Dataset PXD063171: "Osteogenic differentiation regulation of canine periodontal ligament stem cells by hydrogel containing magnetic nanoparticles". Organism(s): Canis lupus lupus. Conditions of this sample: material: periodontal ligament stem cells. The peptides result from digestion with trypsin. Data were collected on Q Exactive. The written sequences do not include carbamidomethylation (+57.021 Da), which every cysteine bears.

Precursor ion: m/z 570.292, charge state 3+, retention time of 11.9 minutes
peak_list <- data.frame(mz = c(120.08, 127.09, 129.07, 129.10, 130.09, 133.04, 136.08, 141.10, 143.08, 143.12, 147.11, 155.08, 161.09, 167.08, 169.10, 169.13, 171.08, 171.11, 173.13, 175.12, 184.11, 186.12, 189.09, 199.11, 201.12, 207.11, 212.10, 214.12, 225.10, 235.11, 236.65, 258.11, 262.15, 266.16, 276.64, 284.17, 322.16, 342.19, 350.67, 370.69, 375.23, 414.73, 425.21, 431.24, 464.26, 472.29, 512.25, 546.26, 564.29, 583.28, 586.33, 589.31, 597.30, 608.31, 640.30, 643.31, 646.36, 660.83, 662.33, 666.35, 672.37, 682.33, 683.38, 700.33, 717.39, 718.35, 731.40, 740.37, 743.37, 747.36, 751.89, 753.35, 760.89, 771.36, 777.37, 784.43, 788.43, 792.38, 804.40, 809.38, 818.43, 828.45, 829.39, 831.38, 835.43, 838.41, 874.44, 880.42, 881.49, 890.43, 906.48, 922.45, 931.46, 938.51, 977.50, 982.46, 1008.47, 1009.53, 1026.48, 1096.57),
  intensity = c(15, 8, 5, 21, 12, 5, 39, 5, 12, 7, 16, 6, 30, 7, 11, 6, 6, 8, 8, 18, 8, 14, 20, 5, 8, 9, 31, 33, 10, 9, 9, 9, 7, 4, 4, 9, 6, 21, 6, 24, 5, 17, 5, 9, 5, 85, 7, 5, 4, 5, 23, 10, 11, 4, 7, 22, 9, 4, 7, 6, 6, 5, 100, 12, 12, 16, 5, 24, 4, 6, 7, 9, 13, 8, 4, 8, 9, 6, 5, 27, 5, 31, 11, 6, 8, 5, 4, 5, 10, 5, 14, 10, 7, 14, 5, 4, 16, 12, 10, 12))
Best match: TSSLSHSAGPTPNPLSR
Chance of being right: 99%
Not ruled out: n/a
Modifications: none
Chemical formula: C71H117N23O26
Calculated mass: 1707.8540 Da
Explained intensity: 49%
Bonds covered: 14 of 16
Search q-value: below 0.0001
Observed mass: 1707.854 Da
Order taken from the database: S3-L4, S5-H6
Identified fragments: 127.09 internal-GP-CO, 129.07 internal-AG, 155.08 internal-GP, 161.09 a2, 171.08 b2-H2O, 171.11 internal-PT-CO, 173.13 internal-SL-CO, 175.12 y1, 184.11 internal-PN-CO, 189.09 b2, 199.11 internal-PT, 201.12 internal-SL, 212.10 internal-PN, 225.10 internal-SH, 236.65 y4^2, 258.11 b3-H2O, 262.15 y2, 342.19 y6^2, 375.23 y3, 425.21 internal-SLSH, 472.29 y4, 564.29 prec-H2O^3, 586.33 y5, 608.31 y12-H2O^2, 660.83 y13^2, 666.35 y6-NH3, 683.38 y6, 700.33 b7, 743.37 a8, 751.89 y15-H2O^2, 753.35 b8-H2O, 760.89 y15^2, 771.36 b8, 784.43 y7, 804.40 y16^2, 881.49 y8, 938.51 y9, 1008.47 b11-H2O, 1009.53 y10, 1026.48 b11, 1096.57 y11